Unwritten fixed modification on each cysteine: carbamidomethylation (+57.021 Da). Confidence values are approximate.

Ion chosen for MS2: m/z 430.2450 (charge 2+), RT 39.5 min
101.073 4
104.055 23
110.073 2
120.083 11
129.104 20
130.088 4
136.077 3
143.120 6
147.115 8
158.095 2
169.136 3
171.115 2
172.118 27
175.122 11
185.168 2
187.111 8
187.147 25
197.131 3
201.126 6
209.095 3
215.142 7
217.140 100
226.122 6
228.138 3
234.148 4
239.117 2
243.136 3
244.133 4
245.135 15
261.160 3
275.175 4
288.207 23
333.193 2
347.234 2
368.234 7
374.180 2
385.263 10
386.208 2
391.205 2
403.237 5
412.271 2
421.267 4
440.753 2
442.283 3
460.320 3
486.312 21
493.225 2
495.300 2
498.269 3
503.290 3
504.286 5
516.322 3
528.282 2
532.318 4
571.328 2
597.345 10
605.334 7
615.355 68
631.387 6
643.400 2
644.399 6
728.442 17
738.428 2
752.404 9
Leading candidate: MIETPLR
Probability correct: 0.99
PTMs: none; Formula: C37H66N10O11S; Calculated monoisotopic mass: 858.4633 Da; Precursor mass error: +14.1 ppm; Intensity explained: 56%; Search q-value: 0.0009; Protein match: DNA-directed RNA polymerase subunit epsilon (rnpZA, A0A1D2KQ32); Position in protein: 11-17; Precursor neutral mass: 858.475 Da; Peptide ends: one end was not made by the enzyme
Assignments: imm M = 104.055, y1-NH3 = 158.095, y1 = 175.122, IE-CO internal = 215.142, a2 = 217.140, IE internal = 243.136, b2 = 245.135, y2 = 288.207, y3-NH3 = 368.234, b3 = 374.180, y3 = 385.263, y4 = 486.312, y5-H2O = 597.345, y5 = 615.355, y6 = 728.442

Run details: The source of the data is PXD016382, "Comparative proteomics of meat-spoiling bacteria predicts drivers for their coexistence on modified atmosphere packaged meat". Proteins were subjected to digestion with trypsin. MS/MS on Q Exactive HF-X, fragmentation by HCD.